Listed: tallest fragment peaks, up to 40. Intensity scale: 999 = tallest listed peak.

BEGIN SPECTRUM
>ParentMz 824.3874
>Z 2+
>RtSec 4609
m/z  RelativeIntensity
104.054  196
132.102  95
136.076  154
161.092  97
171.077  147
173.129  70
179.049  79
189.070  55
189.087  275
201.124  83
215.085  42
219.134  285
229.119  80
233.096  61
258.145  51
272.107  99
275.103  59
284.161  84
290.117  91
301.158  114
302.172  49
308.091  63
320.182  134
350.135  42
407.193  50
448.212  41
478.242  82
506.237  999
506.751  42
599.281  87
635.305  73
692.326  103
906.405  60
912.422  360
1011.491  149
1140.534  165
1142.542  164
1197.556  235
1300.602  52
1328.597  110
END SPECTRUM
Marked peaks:
m/z 104.054: M immonium
m/z 132.102: y1
m/z 136.076: Y immonium
m/z 161.092: int TS-CO
m/z 171.077: int TS-H2O
m/z 189.070: int GM
m/z 189.087: int TS
m/z 201.124: y2-H2O
m/z 215.085: int MT-H2O
m/z 219.134: y2
m/z 229.119: int VE
m/z 233.096: int MT
m/z 272.107: int GMT-H2O
m/z 275.103: b2-H2O
m/z 290.117: int GMT
m/z 302.172: y3-H2O
m/z 320.182: y3
m/z 350.135: b3
m/z 407.193: int PPPD
m/z 478.242: a4
m/z 506.237: b4
m/z 599.281: b11²⁺
m/z 635.305: int PPPDVE
m/z 912.422: b8
m/z 1011.491: b9
m/z 1140.534: b10
m/z 1142.542: y11
m/z 1197.556: b11
m/z 1300.602: a12
m/z 1328.597: b12
Best candidate: [Acetyl]-SYGRPPPDVEGMTSL, confident, 99%
Formula: C71H110N18O25S | Precursor mass error: -0.5 ppm | Bonds covered: 9 of 14 | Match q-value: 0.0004 | Source protein: Serine/arginine-rich splicing factor 2 (Srsf2, Q62093) | Protein positions: 2-16 | Neutral mass: 1646.760 Da

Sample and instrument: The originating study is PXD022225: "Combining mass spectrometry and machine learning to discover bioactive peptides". The sample originates from Mus musculus. Measurement was carried out with no protease digestion. Fragmentation method: HCD.